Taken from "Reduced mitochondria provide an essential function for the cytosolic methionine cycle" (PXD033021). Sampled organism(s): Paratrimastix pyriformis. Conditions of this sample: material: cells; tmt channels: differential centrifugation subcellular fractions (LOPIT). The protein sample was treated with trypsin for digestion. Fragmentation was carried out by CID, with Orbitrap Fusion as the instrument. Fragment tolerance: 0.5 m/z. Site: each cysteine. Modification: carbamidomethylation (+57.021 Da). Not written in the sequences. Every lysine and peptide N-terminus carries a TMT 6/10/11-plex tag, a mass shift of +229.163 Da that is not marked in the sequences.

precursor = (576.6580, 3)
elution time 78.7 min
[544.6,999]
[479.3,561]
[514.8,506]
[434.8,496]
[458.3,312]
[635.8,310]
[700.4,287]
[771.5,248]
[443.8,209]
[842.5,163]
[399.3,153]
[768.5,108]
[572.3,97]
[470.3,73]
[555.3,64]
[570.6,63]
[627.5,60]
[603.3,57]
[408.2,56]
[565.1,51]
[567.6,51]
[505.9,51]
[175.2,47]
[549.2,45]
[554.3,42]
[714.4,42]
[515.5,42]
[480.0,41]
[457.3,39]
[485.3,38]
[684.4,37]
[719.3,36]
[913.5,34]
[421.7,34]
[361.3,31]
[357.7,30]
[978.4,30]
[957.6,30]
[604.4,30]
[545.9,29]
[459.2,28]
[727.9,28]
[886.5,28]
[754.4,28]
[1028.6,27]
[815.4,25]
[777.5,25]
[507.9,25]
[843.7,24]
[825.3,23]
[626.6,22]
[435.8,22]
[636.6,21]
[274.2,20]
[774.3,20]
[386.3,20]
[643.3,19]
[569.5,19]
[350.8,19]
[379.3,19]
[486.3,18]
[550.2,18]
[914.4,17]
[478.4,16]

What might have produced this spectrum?
AALSAATAAAQNPSVR (99%)

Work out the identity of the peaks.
[(175.2, "y1"), (274.2, "y2"), (361.3, "y3"), (458.3, "y4"), (700.4, "y6"), (771.5, "y7"), (842.5, "y8"), (421.7, "y8++"), (913.5, "y9"), (507.9, "y10++"), (485.3, "b3"), (815.4, "b7"), (886.5, "b8"), (443.8, "b8++"), (957.6, "b9"), (479.3, "b9++"), (1028.6, "b10"), (514.8, "b10++"), (635.8, "b12++"), (684.4, "b13++"), (727.9, "b14++"), (777.5, "b15++"), (434.8, "b8-H2O++"), (768.5, "b15-H2O++"), (572.3, "y5 or b4"), (459.2, "y4 13C"), (914.4, "y9 13C")]

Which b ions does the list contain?
b3, b7, b8, b9, b10, b12, b13, b14 and b15.